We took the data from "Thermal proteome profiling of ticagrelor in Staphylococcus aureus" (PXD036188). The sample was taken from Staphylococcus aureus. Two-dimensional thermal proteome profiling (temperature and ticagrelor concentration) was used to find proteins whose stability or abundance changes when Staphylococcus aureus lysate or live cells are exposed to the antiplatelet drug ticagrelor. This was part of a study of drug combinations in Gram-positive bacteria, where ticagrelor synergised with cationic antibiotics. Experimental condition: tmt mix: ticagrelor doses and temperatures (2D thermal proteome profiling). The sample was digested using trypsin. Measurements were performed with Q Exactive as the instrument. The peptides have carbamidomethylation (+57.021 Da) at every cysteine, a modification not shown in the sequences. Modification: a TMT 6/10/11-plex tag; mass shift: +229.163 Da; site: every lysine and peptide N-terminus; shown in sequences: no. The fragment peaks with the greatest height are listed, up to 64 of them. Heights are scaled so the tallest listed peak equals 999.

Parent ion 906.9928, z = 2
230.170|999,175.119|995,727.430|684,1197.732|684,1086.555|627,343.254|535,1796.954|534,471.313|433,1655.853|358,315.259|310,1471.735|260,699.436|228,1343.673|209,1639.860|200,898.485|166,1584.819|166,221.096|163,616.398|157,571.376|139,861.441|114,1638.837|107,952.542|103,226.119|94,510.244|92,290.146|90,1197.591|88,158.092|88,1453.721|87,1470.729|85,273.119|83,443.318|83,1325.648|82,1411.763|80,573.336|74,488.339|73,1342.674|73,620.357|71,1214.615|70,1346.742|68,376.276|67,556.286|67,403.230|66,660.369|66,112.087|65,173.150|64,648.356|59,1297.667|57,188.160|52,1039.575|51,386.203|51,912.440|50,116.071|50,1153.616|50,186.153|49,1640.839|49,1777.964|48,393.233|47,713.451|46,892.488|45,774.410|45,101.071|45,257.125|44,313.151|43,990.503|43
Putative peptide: LQQQPQSNSGIIDR
Reliability: 99%
Theoretical neutral mass: 1811.9693 Da | Precursor mass error: +1.0 ppm | Cleavages seen: 12 of 13 | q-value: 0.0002 | Residues whose order the peaks leave open: P5-Q6
Fragment ions:
m/z 101.071: Imm-Q
m/z 112.087: Imm-R-NH3
m/z 158.092: y1-NH3
m/z 175.119: y1
m/z 226.119: int QP
m/z 230.170: tag ion
m/z 257.125: int QQ
m/z 273.119: y2-NH3
m/z 290.146: y2
m/z 313.151: int PQS
m/z 315.259: a1
m/z 343.254: b1
m/z 386.203: y3-NH3
m/z 403.230: y3
m/z 443.318: a2
m/z 471.313: b2
m/z 571.376: a3
m/z 573.336: y5
m/z 660.369: y6
m/z 699.436: a4
m/z 727.430: b4
m/z 774.410: y7
m/z 861.441: y8
m/z 898.485: prec-NH3(2+)
m/z 952.542: b6
m/z 1039.575: b7
m/z 1086.555: y10
m/z 1153.616: b8
m/z 1197.591: y11-NH3
m/z 1214.615: y11
m/z 1297.667: b10
m/z 1325.648: y12-NH3
m/z 1342.674: y12
m/z 1470.729: y13